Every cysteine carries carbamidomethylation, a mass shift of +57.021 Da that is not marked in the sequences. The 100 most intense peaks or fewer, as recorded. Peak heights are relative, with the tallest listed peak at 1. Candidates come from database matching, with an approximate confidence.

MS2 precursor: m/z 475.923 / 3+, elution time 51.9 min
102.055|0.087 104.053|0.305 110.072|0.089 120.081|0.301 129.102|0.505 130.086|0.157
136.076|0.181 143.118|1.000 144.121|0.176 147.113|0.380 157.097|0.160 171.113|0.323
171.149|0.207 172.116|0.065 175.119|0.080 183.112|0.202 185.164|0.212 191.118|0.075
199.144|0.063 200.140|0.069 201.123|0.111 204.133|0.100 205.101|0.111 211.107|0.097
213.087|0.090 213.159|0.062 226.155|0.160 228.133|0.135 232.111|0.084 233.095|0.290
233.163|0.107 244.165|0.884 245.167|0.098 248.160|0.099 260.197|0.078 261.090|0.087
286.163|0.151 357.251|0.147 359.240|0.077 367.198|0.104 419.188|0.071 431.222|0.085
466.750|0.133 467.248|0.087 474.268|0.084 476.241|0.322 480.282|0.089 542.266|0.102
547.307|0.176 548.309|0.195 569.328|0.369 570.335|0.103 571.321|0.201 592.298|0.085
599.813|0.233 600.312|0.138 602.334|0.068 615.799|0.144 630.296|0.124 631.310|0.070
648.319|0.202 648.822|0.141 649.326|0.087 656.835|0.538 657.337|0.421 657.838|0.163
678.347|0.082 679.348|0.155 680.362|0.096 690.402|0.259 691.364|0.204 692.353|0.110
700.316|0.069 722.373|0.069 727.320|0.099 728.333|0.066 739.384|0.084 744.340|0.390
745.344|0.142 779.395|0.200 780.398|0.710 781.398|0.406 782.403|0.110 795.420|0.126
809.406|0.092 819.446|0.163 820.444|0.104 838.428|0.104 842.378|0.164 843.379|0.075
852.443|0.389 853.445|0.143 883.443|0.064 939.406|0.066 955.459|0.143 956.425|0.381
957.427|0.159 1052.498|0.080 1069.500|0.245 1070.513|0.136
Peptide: INNFRPDPDLPK (99%)
Backbone bonds with an ion: 6 of 11
Explained peaks: y1 147.113; y2 244.165; y3 357.251; y5 569.328; y10++ 599.813; y11++ 656.835; b2 228.133; b9 1069.500; y1-H2O 129.102; y1-NH3 130.086; y2-H2O 226.155; y11-NH3++ 648.319; b2-NH3 211.107; b11-H2O++ 631.310; a2 200.140; immonium F 120.081; y2 13C 245.167; y5 13C 570.335; y10++ 13C 600.312; y11-NH3++ 13C 648.822; y11-NH3++ 13C2 649.326; y11++ 13C 657.337; y11++ 13C2 657.838; b9 13C 1070.513

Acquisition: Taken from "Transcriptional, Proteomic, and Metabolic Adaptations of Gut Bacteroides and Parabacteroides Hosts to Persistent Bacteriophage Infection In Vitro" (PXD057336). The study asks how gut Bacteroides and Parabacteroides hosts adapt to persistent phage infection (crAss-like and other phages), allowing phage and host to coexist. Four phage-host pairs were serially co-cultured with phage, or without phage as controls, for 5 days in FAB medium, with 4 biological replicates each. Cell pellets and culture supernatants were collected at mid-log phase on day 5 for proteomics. Digestion: trypsin. Fragmentation was carried out by HCD, with Orbitrap Exploris 480 as the instrument.